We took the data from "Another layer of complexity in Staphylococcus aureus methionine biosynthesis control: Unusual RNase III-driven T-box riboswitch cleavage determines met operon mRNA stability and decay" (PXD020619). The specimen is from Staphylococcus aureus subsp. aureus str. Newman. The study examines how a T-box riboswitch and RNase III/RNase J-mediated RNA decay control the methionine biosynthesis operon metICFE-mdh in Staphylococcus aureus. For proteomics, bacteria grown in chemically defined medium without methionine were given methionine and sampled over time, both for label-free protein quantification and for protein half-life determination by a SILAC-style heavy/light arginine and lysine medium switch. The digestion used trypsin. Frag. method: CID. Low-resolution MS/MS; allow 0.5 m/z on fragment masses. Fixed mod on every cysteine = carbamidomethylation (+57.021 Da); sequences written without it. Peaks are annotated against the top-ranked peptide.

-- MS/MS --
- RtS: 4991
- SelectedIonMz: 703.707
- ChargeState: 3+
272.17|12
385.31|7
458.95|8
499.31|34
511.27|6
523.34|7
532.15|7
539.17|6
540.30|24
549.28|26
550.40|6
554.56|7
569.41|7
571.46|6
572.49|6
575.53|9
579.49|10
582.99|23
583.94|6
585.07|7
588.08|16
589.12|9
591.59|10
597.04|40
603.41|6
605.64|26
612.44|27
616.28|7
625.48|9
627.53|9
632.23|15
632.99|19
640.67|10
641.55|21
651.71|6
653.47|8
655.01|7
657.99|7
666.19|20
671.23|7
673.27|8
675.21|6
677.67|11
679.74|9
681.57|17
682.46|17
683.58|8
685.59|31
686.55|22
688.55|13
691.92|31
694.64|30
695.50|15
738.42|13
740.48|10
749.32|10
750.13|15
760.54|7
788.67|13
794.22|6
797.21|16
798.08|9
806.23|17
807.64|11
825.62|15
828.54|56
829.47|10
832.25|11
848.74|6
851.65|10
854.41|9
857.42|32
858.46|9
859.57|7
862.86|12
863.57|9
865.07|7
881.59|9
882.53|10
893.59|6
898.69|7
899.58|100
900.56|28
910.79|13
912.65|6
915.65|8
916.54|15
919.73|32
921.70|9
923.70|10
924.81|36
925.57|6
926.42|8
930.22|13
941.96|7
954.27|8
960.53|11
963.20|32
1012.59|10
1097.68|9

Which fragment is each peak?
272.17 [y2] | 385.31 [y3] | 499.31 [y4] | 612.44 [y5] | 828.54 [y7] | 899.58 [y8] | 1012.59 [y9] | 930.22 [y17^2+] | 625.48 [b5] | 738.42 [b6] | 825.62 [b7] | 882.53 [b8] | 1097.68 [b10] | 549.28 [b10^2+] | 641.55 [b12^2+] | 806.23 [b15^2+] | 919.73 [b17^2+] | 963.20 [b18^2+] | 682.46 [y6-NH3] | 597.04 [b11-H2O^2+] | 881.59 [y16^2+ or y8-H2O] | 683.58 [y6-NH3 iso1] | 829.47 [y7 iso1] | 900.56 [y8 iso1]

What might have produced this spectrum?
NK[Label:13C(6)15N(2)]PNYISGQSIAESLNISR[Label:13C(6)15N(4)] (99%)

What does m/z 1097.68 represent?
The ion observed at m/z 1097.68 is b10. It represents the first 10 residues (NKPNYISGQS), charge 1+.